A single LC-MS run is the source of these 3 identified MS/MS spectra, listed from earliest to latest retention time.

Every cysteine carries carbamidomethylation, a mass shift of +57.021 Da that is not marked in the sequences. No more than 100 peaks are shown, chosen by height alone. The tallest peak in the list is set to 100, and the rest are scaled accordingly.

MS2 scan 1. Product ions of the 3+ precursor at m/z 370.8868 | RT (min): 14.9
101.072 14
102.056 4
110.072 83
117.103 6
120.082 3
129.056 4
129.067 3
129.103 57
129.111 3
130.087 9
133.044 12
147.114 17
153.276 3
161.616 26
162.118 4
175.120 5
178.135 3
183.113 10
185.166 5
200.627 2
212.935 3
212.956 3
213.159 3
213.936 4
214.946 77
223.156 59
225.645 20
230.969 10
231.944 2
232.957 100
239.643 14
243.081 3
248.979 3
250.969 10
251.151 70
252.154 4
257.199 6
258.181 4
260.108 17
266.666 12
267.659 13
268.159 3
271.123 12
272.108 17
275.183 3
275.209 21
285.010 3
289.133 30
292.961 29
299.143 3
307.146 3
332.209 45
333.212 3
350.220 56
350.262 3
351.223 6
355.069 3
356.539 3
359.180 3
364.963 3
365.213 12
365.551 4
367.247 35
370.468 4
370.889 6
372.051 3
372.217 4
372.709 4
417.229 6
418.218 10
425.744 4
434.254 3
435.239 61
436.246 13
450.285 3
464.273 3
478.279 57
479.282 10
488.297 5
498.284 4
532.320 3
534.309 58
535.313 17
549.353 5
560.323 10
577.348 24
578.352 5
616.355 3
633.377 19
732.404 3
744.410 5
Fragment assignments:
- imm(H), 110.072
- b2, 251.151
- y3, 435.239
- a2, 223.156
- y4, 534.309
- b4, 478.279
- y1-H2O, 129.103
- b3, 350.220
- b3-H2O, 332.209
- internal-CK, 289.133
- b5, 577.348
- y2, 275.209
- y5, 633.377
- y4 M+1, 535.313
- internal-VC, 260.108
- y1, 147.114
- b4++, 239.643
- imm(Q), 101.072
- y4++, 267.659
- y3 M+1, 436.246
- imm(C(cam)), 133.044
- parent-NH3+++, 365.213
- b5-NH3, 560.323
- b4 M+1, 479.282
- y3-NH3, 418.218
- y1-NH3, 130.087
- y2-H2O, 257.199
- b3 M+1, 351.223
- y3-H2O, 417.229
- parent+++, 370.889
- a5, 549.353
- b5 M+1, 578.352
- internal-IV-CO, 185.166
- y6-NH3, 744.410
- b2 M+1, 252.154
- y6-NH3++, 372.709
- y2-NH3, 258.181
- y5-NH3, 616.355
- b3-H2O M+1, 333.212
- a4, 450.285
- internal-IV, 213.159
- y4++ M+1, 268.159
Possible identities:
* HIVQVVCKK	99%
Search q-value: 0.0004 | Protein: Chloride intracellular channel protein 1 (CLIC1, O00299)

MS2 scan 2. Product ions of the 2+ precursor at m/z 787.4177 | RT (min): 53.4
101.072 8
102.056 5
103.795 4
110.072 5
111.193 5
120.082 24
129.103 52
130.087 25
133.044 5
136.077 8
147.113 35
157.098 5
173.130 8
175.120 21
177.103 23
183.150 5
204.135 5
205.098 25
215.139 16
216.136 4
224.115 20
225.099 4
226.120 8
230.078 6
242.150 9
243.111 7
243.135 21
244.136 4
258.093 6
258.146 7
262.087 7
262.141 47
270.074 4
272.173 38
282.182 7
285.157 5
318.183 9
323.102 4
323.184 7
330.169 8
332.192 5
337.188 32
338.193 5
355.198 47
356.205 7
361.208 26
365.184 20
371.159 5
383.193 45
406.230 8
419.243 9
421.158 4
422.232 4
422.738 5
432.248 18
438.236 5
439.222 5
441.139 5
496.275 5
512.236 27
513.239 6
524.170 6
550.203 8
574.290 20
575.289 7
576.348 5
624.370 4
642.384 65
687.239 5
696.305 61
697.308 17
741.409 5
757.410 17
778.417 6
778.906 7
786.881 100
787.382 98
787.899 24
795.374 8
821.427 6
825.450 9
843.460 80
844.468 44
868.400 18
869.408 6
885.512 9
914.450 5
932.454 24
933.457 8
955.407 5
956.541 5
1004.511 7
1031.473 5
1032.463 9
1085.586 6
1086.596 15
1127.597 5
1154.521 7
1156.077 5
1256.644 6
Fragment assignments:
- y6, 642.384
- y1-H2O, 129.103
- y2, 262.141
- y1, 147.113
- y3, 361.208
- y1-NH3, 130.087
- b2, 205.098
- imm(F), 120.082
- b8, 932.454
- a2, 177.103
- y4, 432.248
- y7, 757.410
- b3, 318.183
- y8, 885.512
- imm(Q), 101.072
- b8 M+1, 933.457
- internal-PLA, 282.182
- parent-NH3++, 778.906
- y11, 1256.644
- parent-H2O++, 778.417
- y10, 1127.597
- b8-H2O, 914.450
- imm(E), 102.056
- internal-PLAVD, 496.275
- y6-H2O, 624.370
Possible identities:
* GFLENQKDPLAVDK	99%
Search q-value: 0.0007 | Protein: Protein S100-A10 (S100A10, P60903)

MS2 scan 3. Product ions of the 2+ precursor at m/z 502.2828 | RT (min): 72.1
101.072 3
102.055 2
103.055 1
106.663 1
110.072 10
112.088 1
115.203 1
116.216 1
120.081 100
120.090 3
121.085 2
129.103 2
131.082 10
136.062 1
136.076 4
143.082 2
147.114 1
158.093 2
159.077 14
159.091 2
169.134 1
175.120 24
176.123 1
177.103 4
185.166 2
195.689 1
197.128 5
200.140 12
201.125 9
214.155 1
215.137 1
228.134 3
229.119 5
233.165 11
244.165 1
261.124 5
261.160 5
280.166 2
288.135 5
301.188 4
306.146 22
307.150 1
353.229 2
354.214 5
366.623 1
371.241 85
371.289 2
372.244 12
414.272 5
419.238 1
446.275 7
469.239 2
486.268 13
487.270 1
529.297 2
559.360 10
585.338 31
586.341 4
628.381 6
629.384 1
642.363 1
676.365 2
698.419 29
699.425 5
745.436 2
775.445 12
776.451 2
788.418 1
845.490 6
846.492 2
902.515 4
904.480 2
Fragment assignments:
- imm(F), 120.081
- y3, 371.241
- y5, 585.338
- y6, 698.419
- y1, 175.120
- b3, 306.146
- b2, 159.077
- y4, 486.268
- y3 M+1, 372.244
- internal-FL-CO, 233.165
- a2, 131.082
- y7, 845.490
- internal-FL, 261.160
- y3-NH3, 354.214
- y6 M+1, 699.425
- internal-PV, 197.128
- b3-H2O, 288.135
- y8, 902.515
- y5 M+1, 586.341
- imm(F) M+1, 121.085
- y7 M+1, 846.492
- y4-NH3, 469.239
- y3-H2O, 353.229
- y1-NH3, 158.093
- y1 M+1, 176.123
- y4 M+1, 487.270
- internal-PV-CO, 169.134
- b3 M+1, 307.150
- imm(R-NH3), 112.088
Possible identities:
* TGFLVDPVR	99%
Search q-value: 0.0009 | Protein: Plectin (PLEC, Q15149)

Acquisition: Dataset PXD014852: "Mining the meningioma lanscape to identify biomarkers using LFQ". The sample analysed here came from Homo sapiens. Label-free global proteomics of surgically resected meningioma tissue and non-tumor controls (dura and arachnoid mater) from individual patients, analysed by WHO grade and radiological parameters to find prognostic markers. This deposit contains a single run from a meningioma tissue sample. Snap-frozen tissue washed in PBS, lysed in 8 M urea with sonication, trypsin digested, C18 cleanup; 1 µg peptides on nano-LC Q Exactive, 240 min gradient, label-free DDA. Recorded for this sample: material: brain tumor tissue; clinical group: meningioma. The proteins were cleaved with trypsin. Instrument and fragmentation method: Q Exactive, HCD.